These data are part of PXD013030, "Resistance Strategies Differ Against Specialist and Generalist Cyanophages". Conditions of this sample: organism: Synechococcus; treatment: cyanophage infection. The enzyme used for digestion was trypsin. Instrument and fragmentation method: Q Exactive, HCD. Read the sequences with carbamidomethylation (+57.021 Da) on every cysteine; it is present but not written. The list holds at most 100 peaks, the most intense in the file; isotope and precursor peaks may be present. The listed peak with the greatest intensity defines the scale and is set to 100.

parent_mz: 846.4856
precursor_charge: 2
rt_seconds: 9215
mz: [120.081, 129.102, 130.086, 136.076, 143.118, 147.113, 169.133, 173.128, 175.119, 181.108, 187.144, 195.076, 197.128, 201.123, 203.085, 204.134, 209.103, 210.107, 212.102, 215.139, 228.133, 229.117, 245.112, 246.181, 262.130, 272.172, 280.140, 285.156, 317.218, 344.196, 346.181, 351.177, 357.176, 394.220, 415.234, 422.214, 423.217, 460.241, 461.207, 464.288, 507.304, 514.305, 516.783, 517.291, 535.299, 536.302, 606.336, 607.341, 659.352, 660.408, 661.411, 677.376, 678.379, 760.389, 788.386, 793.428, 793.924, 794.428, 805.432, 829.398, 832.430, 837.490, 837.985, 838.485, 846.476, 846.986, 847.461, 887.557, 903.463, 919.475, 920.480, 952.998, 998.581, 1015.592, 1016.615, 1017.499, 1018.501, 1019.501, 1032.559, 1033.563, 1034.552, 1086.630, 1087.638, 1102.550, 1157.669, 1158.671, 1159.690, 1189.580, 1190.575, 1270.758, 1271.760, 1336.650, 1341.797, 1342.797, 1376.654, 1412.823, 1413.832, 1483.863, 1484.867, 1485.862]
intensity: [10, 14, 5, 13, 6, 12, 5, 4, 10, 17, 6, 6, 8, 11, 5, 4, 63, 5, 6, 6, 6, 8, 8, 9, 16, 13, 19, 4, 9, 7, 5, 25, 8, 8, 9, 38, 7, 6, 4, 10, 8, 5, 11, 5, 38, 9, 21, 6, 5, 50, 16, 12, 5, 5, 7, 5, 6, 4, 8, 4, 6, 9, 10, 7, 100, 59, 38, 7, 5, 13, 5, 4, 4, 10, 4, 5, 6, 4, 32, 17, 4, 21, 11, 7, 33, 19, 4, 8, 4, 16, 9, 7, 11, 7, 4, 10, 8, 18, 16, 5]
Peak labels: 147.113 = y1 +K; 246.181 = y2 +V; 317.218 = y3 +A; 464.288 = y4 +F; 660.408 = y6 +PV; 1015.592 = y9 +QNI; 1086.630 = y10 +A; 1157.669 = y11 +A; 1270.758 = y12 +I; 1341.797 = y13 +A; 1412.823 = y14 +A; 1483.863 = y15 +A; 209.103 = b2 +HA; 280.140 = b3 +A; 351.177 = b4 +A; 422.214 = b5 +A; 535.299 = b6 +I; 606.336 = b7 +A; 677.376 = b8 +A; 805.432 = b9 +Q; 919.475 = b10 +N; 460.241 = b10(2+); 1032.559 = b11 +I; 516.783 = b11(2+); 129.102 = y1-18; 130.086 = y1-17; 262.130 = b3-18; 517.291 = b6-18; 181.108 = a2; 394.220 = a5; 507.304 = a6; 169.133 = internal PV-28; 197.128 = internal PV; 228.133 = internal NI; 285.156 = internal AAAA; 344.196 = internal PVF; 415.234 = internal PVFA; 514.305 = internal PVFAV; 120.081 = imm. F; 210.107 = b2 isotope; 423.217 = b5 isotope; 536.302 = b6 isotope; 607.341 = b7 isotope; 661.411 = y6 isotope; 678.379 = b8 isotope; 920.480 = b10 isotope; 1033.563 = b11 isotope; 1087.638 = y10 isotope; 1158.671 = y11 isotope; 1271.760 = y12 isotope; 1342.797 = y13 isotope; 1413.832 = y14 isotope; 1484.867 = y15 isotope; 1485.862 = y15 2nd isotope
Likeliest peptide: HAAAAIAAQNIPVFAVK, confident, 99%
Modified residues: none
Calculated monoisotopic mass: 1690.9519 Da
Precursor error: +2.8 ppm
Share of listed intensity explained: 62%
Bond coverage: 14 of 16
Residues the ladder does not order: H1-A2, P12-V13